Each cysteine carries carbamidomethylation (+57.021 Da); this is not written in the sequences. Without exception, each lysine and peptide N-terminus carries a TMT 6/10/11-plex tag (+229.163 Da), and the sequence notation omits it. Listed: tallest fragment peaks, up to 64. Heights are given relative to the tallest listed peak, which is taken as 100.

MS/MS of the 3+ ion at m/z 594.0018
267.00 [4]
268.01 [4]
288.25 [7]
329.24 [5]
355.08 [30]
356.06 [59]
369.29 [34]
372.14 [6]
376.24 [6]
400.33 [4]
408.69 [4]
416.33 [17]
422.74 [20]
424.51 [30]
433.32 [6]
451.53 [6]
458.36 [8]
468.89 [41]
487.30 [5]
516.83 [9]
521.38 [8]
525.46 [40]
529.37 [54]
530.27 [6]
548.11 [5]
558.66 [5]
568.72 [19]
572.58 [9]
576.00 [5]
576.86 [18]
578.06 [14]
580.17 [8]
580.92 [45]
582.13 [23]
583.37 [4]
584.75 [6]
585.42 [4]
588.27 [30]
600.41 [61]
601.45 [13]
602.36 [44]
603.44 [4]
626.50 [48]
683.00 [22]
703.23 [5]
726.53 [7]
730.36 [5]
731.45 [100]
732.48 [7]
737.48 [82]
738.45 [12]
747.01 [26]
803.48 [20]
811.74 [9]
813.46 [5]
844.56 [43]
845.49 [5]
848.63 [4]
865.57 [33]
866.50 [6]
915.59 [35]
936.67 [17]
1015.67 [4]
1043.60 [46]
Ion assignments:
731.45 b5
737.48 y6
600.41 y5
529.37 y4
626.50 b10²⁺
1043.60 b8
602.36 b4
844.56 b6
468.89 y8²⁺
525.46 y9²⁺
915.59 b7
369.29 y6²⁺
865.57 y7
588.27 prec-H2O³⁺
747.01 b12²⁺
683.00 b11²⁺
422.74 b6²⁺
803.48 b13²⁺
936.67 y8
416.33 y3
601.45 y5 M+1
738.45 y6 M+1
458.36 b7²⁺
288.25 y2
732.48 b5 M+1
726.53 y13²⁺
530.27 y4 M+1
866.50 y7 M+1
433.32 y7²⁺
845.49 b6 M+1
487.30 b3
329.24 b1
400.33 b2
603.44 b4 M+1
Proposed sequence: VASDEIAQHALQLR (99%)
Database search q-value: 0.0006
Organism: Homo sapiens
Measured neutral mass: 1778.984 Da
Termini: one end was not made by the enzyme

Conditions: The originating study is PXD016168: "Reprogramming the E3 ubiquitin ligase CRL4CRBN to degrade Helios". The sample is from Homo sapiens. Digestion of the proteins employed trypsin. Instrument = Orbitrap Fusion Lumos; fragmentation = CID. Expect fragment mass errors of up to 0.5 m/z.